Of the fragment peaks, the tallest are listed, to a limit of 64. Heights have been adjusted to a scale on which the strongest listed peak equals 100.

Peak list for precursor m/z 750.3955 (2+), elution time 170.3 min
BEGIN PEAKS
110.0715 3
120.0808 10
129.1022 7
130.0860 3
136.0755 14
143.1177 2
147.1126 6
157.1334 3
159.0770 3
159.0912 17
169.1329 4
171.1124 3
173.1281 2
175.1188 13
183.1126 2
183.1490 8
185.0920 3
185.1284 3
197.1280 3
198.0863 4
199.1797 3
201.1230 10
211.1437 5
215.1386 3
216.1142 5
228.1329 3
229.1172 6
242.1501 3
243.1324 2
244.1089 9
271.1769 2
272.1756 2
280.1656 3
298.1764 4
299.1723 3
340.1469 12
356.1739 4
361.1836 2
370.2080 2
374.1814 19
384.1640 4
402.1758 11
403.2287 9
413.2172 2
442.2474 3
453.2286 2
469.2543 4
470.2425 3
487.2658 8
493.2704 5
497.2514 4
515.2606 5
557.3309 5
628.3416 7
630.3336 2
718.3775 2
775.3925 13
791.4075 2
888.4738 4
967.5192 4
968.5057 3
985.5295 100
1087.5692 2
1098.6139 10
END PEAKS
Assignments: {"985.5295": "y9", "374.1814": "a4", "159.0912": "immonium W", "775.3925": "y7", "175.1188": "y1", "402.1758": "b4", "1098.6139": "y10", "201.1230": "internal SL", "244.1089": "internal GW", "403.2287": "y3", "183.1490": "internal IP-CO", "487.2658": "a5", "229.1172": "internal LD", "515.2606": "b5", "211.1437": "internal IP", "493.2704": "y9++", "216.1142": "internal GW-CO", "888.4738": "y8", "384.1640": "b4-H2O", "497.2514": "b5-H2O", "967.5192": "y9-H2O", "198.0863": "b3-H2O", "968.5057": "y9-NH3", "171.1124": "internal IG", "159.0770": "b2", "173.1281": "internal SL-CO", "143.1177": "internal IG-CO", "718.3775": "y6", "183.1126": "internal SL-H2O"}
Match: GTGWIPIGSLDVER
Estimated confidence: very high
Mods: none; Molecular formula: C67H106N18O21; Theoretical neutral mass: 1498.7780 Da; Share of listed intensity explained: 68%; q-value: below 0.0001; Protein: Nebulin isoform X1 (neb, A0AC58GGB3); Observed mass: 1498.776 Da; Order taken from the database: G1-T2, G3-W4, S9-D11, V12-E13

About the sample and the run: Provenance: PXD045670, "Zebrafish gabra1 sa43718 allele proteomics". The sample comes from Danio rerio. Recorded for this sample: material: whole brain homogenate. The proteins were cleaved with trypsin. Data acquired on Q Exactive.